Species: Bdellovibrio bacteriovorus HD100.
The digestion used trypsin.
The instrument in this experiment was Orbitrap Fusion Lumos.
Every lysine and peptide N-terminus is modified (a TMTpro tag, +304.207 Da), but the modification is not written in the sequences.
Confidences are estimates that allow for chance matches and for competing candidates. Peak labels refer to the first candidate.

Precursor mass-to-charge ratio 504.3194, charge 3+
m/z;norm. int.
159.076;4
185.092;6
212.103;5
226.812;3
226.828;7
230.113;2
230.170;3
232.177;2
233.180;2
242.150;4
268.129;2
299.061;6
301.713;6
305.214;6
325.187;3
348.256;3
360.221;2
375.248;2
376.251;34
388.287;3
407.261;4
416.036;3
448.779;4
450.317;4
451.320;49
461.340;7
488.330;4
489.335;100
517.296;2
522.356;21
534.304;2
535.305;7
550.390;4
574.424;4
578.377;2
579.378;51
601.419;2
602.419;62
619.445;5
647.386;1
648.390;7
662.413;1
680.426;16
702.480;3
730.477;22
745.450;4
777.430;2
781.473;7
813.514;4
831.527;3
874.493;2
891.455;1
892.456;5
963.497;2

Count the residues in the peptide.
9 amino acid residues.

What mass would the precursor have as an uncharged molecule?
1509.936 Da, i.e. (m/z − 1.00728) × 3.

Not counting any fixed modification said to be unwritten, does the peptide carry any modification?
No modification to report.

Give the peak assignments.
451.320 -> y1 +K; 522.356 -> y2 +A; 579.378 -> y3 +G; 680.426 -> y4 +T; 781.473 -> y5 +T; 376.251 -> b1 +A; 489.335 -> b2 +I; 602.419 -> b3 +L; 730.477 -> b4 +Q; 831.527 -> b5 +T; 662.413 -> y4-H2O; 813.514 -> b5-H2O; 348.256 -> a1; 461.340 -> a2; 574.424 -> a3; 702.480 -> a4; 159.076 -> int. TG; 212.103 -> int. QT-H2O; 230.113 -> int. QT; 242.150 -> int. LQ; 305.214 -> whole tag

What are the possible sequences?
AILQTTGAK (firm, 99%)
Looks chimeric with: ETLEDAVK (3+), giving 535.305 -> b2; 550.390 -> y2; 648.390 -> b3; 777.430 -> b4; 892.456 -> b5; 963.497 -> b6